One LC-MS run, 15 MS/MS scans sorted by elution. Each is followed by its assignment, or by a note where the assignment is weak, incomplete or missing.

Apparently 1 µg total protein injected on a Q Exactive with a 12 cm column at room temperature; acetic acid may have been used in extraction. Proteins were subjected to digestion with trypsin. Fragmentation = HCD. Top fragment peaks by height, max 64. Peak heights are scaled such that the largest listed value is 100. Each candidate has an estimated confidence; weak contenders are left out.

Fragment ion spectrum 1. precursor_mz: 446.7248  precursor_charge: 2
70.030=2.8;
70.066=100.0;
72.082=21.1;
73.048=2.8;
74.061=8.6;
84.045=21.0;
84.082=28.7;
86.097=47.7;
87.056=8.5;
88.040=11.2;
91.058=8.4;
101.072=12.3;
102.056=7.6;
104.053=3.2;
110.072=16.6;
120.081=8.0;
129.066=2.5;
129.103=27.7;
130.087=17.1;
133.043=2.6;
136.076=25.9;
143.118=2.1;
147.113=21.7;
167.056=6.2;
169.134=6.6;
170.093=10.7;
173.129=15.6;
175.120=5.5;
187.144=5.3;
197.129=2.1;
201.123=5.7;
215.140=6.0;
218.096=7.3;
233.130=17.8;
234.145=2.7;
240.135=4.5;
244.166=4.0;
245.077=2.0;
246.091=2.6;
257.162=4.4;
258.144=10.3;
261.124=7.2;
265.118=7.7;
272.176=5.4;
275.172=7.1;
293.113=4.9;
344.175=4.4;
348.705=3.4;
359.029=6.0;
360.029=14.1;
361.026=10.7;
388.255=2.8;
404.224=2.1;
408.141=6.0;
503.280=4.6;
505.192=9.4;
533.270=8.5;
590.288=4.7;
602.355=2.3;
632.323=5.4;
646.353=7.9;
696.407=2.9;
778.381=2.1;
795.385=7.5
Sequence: PYEDIQK
Match probability: 99%
Next best: none found
Annotation: [(70.066, "immonium P"), (84.045, "immonium E-H2O"), (84.082, "immonium K-NH3"), (86.097, "immonium L/I"), (88.040, "immonium D"), (101.072, "immonium Q"), (102.056, "immonium E"), (129.103, "y1-H2O"), (130.087, "y1-NH3"), (136.076, "immonium Y"), (147.113, "y1"), (233.130, "a2"), (245.077, "internal ED"), (257.162, "y2-H2O"), (258.144, "y2-NH3"), (261.124, "b2"), (265.118, "internal YE-CO"), (275.172, "y2"), (293.113, "internal YE"), (388.255, "y3"), (408.141, "internal YED"), (503.280, "y4"), (505.192, "b4"), (632.323, "y5"), (795.385, "y6")]

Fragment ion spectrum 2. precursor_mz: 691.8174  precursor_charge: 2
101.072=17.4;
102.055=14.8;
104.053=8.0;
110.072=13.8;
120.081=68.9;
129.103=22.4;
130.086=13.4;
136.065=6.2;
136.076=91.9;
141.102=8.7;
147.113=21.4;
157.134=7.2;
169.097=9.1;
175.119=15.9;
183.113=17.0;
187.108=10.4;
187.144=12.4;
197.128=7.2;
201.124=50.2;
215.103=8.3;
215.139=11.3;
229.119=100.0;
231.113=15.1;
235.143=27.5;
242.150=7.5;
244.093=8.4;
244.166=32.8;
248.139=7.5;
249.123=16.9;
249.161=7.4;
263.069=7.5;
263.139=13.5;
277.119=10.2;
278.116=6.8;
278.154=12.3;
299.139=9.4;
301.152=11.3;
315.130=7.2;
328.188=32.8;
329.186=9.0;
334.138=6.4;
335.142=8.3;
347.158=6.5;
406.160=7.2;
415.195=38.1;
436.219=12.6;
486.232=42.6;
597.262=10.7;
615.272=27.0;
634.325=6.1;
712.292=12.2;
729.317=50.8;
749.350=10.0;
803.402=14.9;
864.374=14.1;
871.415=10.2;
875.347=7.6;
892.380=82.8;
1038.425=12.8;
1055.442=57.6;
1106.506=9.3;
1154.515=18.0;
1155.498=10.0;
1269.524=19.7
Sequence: IDVYYNEANN(-nh3)GK
Match probability: 35%
Next best: IDVYYNEAN(-nh3)NGK [15%]; other [50%]
The peaks do not settle the modification site.
Annotation (best match): [(102.055, "immonium E"), (129.103, "y1-H2O"), (130.086, "y1-NH3"), (136.076, "immonium Y"), (147.113, "y1"), (187.108, "y2-NH3"), (201.124, "a2"), (215.103, "internal DV"), (229.119, "b2"), (235.143, "internal VY-CO"), (244.093, "internal NE"), (263.139, "internal VY"), (278.116, "internal YN"), (299.139, "y6-H2O^2"), (301.152, "y3"), (315.130, "internal NEA"), (328.188, "b3"), (415.195, "y4"), (486.232, "y5"), (597.262, "y6-H2O"), (615.272, "y6"), (712.292, "y7-NH3"), (729.317, "y7"), (875.347, "y8-NH3"), (892.380, "y8"), (1038.425, "y9-NH3"), (1055.442, "y9"), (1154.515, "y10"), (1269.524, "y11")]

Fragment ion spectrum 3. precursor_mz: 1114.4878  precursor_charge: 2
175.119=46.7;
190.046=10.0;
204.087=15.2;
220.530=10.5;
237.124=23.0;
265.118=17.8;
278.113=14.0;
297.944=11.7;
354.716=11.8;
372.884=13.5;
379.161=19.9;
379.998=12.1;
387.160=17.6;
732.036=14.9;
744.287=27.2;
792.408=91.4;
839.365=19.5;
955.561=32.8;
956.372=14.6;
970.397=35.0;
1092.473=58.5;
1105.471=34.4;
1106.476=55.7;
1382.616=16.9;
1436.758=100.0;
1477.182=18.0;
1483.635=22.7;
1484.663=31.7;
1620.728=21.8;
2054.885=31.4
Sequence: TYNYWTVSSRPENNEN(-nh3)DR
Match probability: 20%
Next best: TYNYWTVSSRPEN(-nh3)NENDR [10%]; TYNYWTVSSRPENN(-nh3)ENDR [10%]; other [60%]
The peaks do not settle the modification site.
Annotation (best match): [(175.119, "y1"), (237.124, "a2"), (265.118, "b2"), (379.161, "b3"), (387.160, "y3"), (744.287, "y6"), (970.397, "y8"), (1105.471, "p-H2O^2"), (1382.616, "y12-NH3"), (1483.635, "y13-NH3"), (1484.663, "b12")]

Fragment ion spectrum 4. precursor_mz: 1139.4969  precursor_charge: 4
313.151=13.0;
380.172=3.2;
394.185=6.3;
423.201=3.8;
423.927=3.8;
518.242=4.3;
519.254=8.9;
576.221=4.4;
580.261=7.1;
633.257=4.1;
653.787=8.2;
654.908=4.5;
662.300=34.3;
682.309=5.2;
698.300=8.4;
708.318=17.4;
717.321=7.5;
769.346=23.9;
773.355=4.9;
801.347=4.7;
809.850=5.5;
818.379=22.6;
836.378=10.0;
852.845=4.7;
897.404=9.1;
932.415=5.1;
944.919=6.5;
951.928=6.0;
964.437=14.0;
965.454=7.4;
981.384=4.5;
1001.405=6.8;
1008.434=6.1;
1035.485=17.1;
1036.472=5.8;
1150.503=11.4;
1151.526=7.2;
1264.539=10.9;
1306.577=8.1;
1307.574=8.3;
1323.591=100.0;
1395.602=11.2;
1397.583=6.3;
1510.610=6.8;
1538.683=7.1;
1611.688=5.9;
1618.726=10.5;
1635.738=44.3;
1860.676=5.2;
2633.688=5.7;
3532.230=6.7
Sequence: HQQWQQQADNMN(deam)TQNYTYSTTGYQPSQPSGGQQSYNETR at M+2
Match probability: 45%
Next best: HQQWQQQADNMNTQNYTYSTTGYQPSQPSGGQQSYNETR at M+3 [30%]; HQQWQQQADNMNTQN(deam)YTYSTTGYQPSQPSGGQQSYNETR at M+2 [10%]; other [15%]
The 1 Da shift has two readings: isotope or deamidation.
Annotation (best match): [(313.151, "internal QPS"), (394.185, "b3"), (518.242, "b8^2"), (519.254, "y4"), (580.261, "b4"), (653.787, "y12-NH3^2"), (662.300, "y12^2"), (682.309, "y5"), (698.300, "b11^2"), (708.318, "b5"), (717.321, "y13-H2O^2"), (769.346, "y6"), (809.850, "y15-NH3^2"), (818.379, "y15^2"), (836.378, "b6"), (897.404, "y7"), (964.437, "b7"), (1008.434, "y8-NH3"), (1035.485, "b8"), (1150.503, "b9"), (1264.539, "b10"), (1306.577, "y12-NH3"), (1307.574, "y12-NH3 isotope"), (1323.591, "y12"), (1395.602, "b11"), (1510.610, "b12"), (1538.683, "y14"), (1611.688, "b13"), (1618.726, "y15-NH3"), (1635.738, "y15")]

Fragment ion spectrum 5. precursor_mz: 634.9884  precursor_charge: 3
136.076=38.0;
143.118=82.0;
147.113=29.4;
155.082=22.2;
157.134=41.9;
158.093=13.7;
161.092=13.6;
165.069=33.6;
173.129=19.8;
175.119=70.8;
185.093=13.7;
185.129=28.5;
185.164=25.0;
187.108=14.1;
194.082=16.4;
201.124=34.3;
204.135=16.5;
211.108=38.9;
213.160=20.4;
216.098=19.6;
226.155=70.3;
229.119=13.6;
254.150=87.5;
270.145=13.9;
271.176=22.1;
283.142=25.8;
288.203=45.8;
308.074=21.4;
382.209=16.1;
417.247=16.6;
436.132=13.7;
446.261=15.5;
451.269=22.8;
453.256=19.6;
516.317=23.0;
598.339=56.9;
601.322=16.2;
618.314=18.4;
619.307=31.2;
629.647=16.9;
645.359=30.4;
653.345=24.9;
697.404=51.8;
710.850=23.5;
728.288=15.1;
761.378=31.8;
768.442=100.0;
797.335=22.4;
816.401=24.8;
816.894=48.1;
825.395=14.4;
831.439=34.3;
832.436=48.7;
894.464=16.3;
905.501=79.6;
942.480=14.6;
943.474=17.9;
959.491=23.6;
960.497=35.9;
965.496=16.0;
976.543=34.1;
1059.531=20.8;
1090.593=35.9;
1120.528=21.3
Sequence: (+26)-VQQTDSQNAHAVFYLR
Match probability: 90%
Next best: none found
Annotation: [(136.076, "immonium Y"), (158.093, "y1-NH3"), (175.119, "y1"), (216.098, "internal SQ"), (226.155, "a2"), (254.150, "b2"), (271.176, "y2-NH3"), (288.203, "y2"), (382.209, "b3"), (451.269, "y3"), (453.256, "y7^2"), (598.339, "y4"), (653.345, "y11^2"), (697.404, "y5"), (710.850, "y12^2"), (761.378, "y13^2"), (768.442, "y6"), (816.401, "y14-H2O^2"), (816.894, "y14-NH3^2"), (825.395, "y14^2"), (905.501, "y7"), (976.543, "y8"), (1090.593, "y9")]

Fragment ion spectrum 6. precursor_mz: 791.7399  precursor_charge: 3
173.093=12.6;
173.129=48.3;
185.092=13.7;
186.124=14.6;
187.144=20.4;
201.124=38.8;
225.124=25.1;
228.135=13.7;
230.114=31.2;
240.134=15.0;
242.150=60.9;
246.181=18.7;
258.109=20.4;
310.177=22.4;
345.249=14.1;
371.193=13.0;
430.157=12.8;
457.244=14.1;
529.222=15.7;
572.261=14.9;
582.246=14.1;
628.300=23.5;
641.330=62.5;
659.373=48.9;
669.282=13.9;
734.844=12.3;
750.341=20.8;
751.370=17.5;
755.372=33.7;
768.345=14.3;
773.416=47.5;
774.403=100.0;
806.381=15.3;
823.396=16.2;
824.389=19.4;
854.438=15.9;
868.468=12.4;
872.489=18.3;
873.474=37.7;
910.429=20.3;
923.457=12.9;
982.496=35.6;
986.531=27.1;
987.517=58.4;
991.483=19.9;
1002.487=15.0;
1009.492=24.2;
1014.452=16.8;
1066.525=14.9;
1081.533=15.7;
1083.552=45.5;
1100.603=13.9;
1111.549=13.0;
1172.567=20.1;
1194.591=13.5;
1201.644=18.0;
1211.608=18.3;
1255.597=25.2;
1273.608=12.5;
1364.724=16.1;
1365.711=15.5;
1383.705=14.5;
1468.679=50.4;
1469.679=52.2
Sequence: LQESEVHSVYTLNVN(deam)GQEVVK
Match probability: 80%
Next best: LQESEVHSVYTLN(deam)VNGQEVVK [20%]
The peaks do not settle the modification site.
Annotation (best match): [(173.129, "y3^2"), (225.124, "b2-NH3"), (228.135, "internal LN"), (230.114, "internal QE-CO"), (242.150, "b2"), (246.181, "y2"), (258.109, "internal QE"), (345.249, "y3"), (371.193, "b3"), (430.157, "internal N(deam)GQE"), (628.300, "b11-H2O^2"), (659.373, "y6"), (774.403, "y7"), (806.381, "b7-NH3"), (823.396, "b7"), (873.474, "y8"), (910.429, "b8"), (987.517, "y9"), (991.483, "b9-H2O"), (1009.492, "b9"), (1066.525, "y19^2"), (1100.603, "y10"), (1172.567, "b10"), (1201.644, "y11"), (1255.597, "b11-H2O"), (1273.608, "b11"), (1364.724, "y12")]

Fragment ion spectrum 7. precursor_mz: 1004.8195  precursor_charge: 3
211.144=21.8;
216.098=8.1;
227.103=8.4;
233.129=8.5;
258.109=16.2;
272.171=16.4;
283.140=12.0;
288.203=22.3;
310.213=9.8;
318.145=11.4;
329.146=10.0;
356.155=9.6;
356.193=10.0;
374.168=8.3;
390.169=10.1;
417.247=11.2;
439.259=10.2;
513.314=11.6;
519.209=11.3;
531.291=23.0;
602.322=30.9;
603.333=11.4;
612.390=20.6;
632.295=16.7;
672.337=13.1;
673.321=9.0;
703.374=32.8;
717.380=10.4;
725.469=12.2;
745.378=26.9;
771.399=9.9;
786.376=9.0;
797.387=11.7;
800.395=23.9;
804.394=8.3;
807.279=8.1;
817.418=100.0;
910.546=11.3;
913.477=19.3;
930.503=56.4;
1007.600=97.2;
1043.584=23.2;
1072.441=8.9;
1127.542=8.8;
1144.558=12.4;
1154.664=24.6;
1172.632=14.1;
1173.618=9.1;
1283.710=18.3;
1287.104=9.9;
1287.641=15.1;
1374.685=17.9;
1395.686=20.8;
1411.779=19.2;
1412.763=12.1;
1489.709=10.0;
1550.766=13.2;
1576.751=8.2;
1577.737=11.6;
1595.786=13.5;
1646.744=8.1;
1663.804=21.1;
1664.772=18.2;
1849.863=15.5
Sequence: ANSTPYGLSATVWSSDSDELLNTANELR at M+1
Match probability: 99%
Next best: none found
Annotation: [(216.098, "internal NT"), (288.203, "y2"), (318.145, "internal PYG"), (356.155, "b4-H2O"), (374.168, "b4"), (417.247, "y3"), (531.291, "y4"), (602.322, "y5"), (703.374, "y6"), (786.376, "b8-H2O"), (800.395, "y7-NH3"), (804.394, "b8"), (817.418, "y7"), (913.477, "y8-NH3"), (930.503, "y8"), (1043.584, "y9"), (1144.558, "b12-H2O"), (1172.632, "y10"), (1287.641, "y11"), (1374.685, "y12"), (1489.709, "y13"), (1576.751, "y14"), (1646.744, "y15-NH3"), (1663.804, "y15"), (1849.863, "y16")]

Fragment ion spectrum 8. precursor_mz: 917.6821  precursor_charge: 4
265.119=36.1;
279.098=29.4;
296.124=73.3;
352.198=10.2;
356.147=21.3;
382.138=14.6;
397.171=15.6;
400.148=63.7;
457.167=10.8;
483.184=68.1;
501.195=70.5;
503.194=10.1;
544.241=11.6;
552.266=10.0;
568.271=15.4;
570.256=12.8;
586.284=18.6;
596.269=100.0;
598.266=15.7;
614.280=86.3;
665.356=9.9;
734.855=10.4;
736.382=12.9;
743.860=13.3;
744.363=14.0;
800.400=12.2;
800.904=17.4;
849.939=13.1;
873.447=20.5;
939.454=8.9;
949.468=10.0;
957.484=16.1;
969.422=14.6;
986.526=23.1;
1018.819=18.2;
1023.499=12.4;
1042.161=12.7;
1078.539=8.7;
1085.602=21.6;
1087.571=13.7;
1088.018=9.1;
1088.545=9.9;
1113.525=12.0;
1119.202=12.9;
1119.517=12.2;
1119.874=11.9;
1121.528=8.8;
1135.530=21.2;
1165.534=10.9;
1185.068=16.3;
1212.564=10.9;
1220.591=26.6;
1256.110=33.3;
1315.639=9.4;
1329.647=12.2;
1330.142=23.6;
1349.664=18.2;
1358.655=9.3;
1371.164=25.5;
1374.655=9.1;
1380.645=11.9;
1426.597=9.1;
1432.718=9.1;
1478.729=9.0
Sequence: MMHTIPEEPVLAHIVSQMENESNQHVAAFTYN
Match probability: 90%
Next best: none found
Annotation: [(265.119, "internal TY"), (279.098, "y2-NH3"), (296.124, "y2"), (352.198, "internal HTI"), (356.147, "internal PEE"), (382.138, "b3-H2O"), (397.171, "y3"), (400.148, "b3"), (483.184, "b4-H2O"), (501.195, "b4"), (503.194, "internal QMEN"), (544.241, "y4"), (552.266, "internal PEEPV"), (586.284, "a5"), (596.269, "b5-H2O"), (614.280, "b5"), (665.356, "internal PEEPVL"), (734.855, "b13-H2O^2"), (743.860, "b13^2"), (744.363, "b13^2 isotope"), (800.400, "b14^2"), (800.904, "b14^2 isotope"), (849.939, "b15^2"), (957.484, "b17^2"), (969.422, "b8"), (1018.819, "y27^3"), (1042.161, "b28^3"), (1135.530, "b20-H2O^2"), (1165.534, "b10"), (1349.664, "b12")]

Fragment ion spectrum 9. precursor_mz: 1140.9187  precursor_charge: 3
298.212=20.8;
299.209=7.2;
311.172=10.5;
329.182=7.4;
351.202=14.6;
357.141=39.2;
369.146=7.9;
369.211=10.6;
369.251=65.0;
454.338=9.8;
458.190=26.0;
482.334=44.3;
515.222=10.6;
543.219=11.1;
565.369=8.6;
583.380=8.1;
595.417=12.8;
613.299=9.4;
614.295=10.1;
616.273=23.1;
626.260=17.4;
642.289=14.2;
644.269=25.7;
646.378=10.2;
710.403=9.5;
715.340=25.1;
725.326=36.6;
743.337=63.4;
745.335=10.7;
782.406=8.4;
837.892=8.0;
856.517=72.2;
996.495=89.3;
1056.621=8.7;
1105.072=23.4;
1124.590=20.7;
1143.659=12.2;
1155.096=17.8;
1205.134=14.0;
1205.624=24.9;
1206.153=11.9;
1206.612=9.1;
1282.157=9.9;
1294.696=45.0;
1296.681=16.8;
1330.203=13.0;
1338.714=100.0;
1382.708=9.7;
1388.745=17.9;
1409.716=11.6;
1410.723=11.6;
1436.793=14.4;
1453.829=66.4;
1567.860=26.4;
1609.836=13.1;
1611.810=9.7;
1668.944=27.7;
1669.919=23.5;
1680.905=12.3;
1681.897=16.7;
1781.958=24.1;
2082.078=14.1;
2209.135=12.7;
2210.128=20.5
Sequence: TPSGDWVPAVTVGAGELTATVDGLKPGQTYQFR at M+2
Match probability: 90%
Next best: none found
Annotation: [(299.209, "internal GLK"), (329.182, "internal TVGA"), (357.141, "internal PSGD"), (458.190, "b5"), (543.219, "internal PSGDW"), (616.273, "a6"), (626.260, "b6-H2O"), (642.289, "internal PSGDWV"), (644.269, "b6"), (715.340, "a7"), (725.326, "b7-H2O"), (743.337, "b7"), (996.495, "y8"), (1105.072, "y21^2"), (1124.590, "y9"), (1205.134, "y23^2"), (1294.696, "y11"), (1330.203, "y26-NH3^2"), (1338.714, "y26^2"), (1409.716, "y12"), (1410.723, "y12 isotope"), (1609.836, "y14"), (2209.135, "y21"), (2210.128, "y21 isotope")]

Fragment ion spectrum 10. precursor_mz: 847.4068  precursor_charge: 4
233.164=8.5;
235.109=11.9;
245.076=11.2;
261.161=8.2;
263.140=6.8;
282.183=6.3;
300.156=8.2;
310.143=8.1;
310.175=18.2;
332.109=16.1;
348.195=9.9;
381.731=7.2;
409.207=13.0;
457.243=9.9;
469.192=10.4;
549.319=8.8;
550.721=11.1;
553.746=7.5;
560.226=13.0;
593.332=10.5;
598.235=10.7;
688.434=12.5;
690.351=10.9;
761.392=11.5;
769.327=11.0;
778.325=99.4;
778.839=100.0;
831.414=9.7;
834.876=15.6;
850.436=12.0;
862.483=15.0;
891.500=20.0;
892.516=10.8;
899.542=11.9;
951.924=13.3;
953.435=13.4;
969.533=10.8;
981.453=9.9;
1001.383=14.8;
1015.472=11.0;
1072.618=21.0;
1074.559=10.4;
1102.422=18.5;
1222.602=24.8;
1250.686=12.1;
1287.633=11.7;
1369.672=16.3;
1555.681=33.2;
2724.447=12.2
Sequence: LPPDVAANISDEFISFLPPC(cam)HNSENYFYK at M+2
Match probability: 90%
Next best: none found
Annotation: [(310.175, "y2"), (332.109, "internal SDE"), (348.195, "internal FIS"), (409.207, "internal PPDV"), (457.243, "y3"), (593.332, "b6"), (761.392, "b8-NH3"), (769.327, "y12-H2O^2"), (778.325, "y12^2"), (834.876, "y13^2"), (891.500, "b9"), (951.924, "y15^2"), (1222.602, "b12"), (1369.672, "b13"), (1555.681, "y12")]

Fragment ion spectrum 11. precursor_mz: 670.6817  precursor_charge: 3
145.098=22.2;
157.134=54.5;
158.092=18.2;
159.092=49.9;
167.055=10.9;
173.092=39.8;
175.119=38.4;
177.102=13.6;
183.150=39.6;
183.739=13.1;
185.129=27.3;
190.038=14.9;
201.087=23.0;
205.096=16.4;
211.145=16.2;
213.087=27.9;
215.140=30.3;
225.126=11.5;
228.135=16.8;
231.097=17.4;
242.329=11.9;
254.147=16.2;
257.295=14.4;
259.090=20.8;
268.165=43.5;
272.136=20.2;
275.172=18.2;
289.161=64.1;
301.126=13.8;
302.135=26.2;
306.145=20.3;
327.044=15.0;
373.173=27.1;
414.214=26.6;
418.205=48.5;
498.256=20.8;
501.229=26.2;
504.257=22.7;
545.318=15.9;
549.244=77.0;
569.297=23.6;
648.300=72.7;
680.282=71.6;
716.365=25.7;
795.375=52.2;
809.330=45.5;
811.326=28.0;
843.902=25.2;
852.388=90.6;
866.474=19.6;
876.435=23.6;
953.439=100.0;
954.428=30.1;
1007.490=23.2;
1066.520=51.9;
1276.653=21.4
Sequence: ATITAEFPILTGFFQN(-nh3)EK
Match probability: 65%
Next best: ATITAEFPILTGFFQ(-nh3)NEK [5%]; other [30%]
The peaks do not settle the modification site.
Annotation (best match): [(145.098, "a2"), (173.092, "b2"), (268.165, "b3-H2O"), (302.135, "internal TAE"), (306.145, "internal TGF"), (373.173, "y3"), (501.229, "y4"), (569.297, "b6-H2O"), (648.300, "y5"), (716.365, "b7-H2O"), (795.375, "y6"), (852.388, "y7"), (953.439, "y8"), (1066.520, "y9"), (1276.653, "y11")]

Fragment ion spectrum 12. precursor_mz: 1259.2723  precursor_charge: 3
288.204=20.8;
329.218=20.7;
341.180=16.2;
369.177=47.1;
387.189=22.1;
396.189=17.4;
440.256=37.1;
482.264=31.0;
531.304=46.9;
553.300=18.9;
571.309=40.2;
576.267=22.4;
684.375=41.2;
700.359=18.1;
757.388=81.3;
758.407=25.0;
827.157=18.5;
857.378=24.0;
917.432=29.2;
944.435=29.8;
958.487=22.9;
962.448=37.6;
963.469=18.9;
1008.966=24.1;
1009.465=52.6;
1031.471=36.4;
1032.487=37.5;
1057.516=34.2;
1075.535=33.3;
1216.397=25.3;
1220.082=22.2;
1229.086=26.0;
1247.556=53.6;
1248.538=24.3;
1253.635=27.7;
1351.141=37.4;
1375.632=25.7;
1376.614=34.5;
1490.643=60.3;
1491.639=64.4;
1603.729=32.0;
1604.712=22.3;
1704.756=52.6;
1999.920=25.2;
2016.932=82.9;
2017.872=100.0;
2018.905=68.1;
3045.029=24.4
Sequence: DLGTIAFEDIPFPTLQ(deam)PSQTIDQSENC(cam)PEGWIR
Match probability: 45%
Next best: DLGTIAFEDIPFPTLQPSQTIDQSENC(cam)PEGWIR at M+1 [25%]; DLGTIAFEDIPFPTLQPSQ(deam)TIDQSENC(cam)PEGWIR [25%]
Annotation (best match): [(288.204, "y2"), (369.177, "b4-H2O"), (387.189, "b4"), (482.264, "b5-H2O"), (531.304, "y4"), (553.300, "b6-H2O"), (571.309, "b6"), (700.359, "b7-H2O"), (757.388, "y6"), (917.432, "y7"), (944.435, "b9-H2O"), (962.448, "b9"), (1008.966, "y17^2"), (1009.465, "y17^2 isotope"), (1031.471, "y8"), (1057.516, "b10-H2O"), (1075.535, "b10"), (1220.082, "y21-H2O^2"), (1229.086, "y21^2"), (1247.556, "y10"), (1351.141, "y23^2"), (1375.632, "y11"), (1490.643, "y12"), (1491.639, "y12 isotope"), (1603.729, "y13"), (1704.756, "y14"), (1999.920, "y17-NH3"), (2016.932, "y17")]

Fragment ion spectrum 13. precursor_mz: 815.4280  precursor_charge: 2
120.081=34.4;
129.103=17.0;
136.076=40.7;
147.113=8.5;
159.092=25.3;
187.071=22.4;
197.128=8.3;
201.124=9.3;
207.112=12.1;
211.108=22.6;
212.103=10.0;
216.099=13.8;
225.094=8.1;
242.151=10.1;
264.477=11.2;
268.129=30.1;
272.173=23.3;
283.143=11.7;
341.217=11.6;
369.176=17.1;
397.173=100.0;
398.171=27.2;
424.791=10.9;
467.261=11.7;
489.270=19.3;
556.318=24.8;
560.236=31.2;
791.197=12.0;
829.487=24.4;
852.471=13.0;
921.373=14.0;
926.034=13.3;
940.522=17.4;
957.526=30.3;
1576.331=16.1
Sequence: IN(-nh3)GEYIQNLLNDLK
Match probability: 75%
Next best: other [25%]
Annotation: [(129.103, "y1-H2O"), (136.076, "immonium Y"), (147.113, "y1"), (187.071, "internal GE"), (211.108, "b2"), (242.151, "internal IQ"), (268.129, "b3"), (341.217, "internal NLL"), (369.176, "a4"), (397.173, "b4"), (489.270, "y4"), (560.236, "b5"), (829.487, "y7"), (940.522, "y8-NH3"), (957.526, "y8")]

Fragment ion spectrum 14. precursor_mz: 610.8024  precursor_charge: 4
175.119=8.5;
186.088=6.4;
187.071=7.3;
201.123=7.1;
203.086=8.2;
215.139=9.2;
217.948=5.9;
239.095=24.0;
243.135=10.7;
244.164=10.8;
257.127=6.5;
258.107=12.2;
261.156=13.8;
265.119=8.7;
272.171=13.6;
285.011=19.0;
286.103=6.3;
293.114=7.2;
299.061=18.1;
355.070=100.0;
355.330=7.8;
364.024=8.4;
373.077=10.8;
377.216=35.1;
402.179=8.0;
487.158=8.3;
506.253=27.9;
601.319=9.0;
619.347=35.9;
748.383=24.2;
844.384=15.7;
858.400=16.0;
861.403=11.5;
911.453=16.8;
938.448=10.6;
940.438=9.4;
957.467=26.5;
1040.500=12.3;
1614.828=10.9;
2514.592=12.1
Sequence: IGMGQIEEVIEQAEYELETTR at M+2
Match probability: 90%
Next best: none found
Annotation: [(175.119, "y1"), (377.216, "y3"), (506.253, "y4"), (601.319, "y5-H2O"), (619.347, "y5"), (748.383, "y6"), (858.400, "b8"), (911.453, "y7"), (940.438, "b9-NH3"), (957.467, "b9"), (1040.500, "y8")]

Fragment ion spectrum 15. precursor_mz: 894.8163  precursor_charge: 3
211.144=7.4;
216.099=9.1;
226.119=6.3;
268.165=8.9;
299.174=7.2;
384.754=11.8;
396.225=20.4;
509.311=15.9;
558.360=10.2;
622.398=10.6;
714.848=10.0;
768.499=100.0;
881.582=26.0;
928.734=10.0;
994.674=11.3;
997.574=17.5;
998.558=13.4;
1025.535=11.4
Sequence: no confident match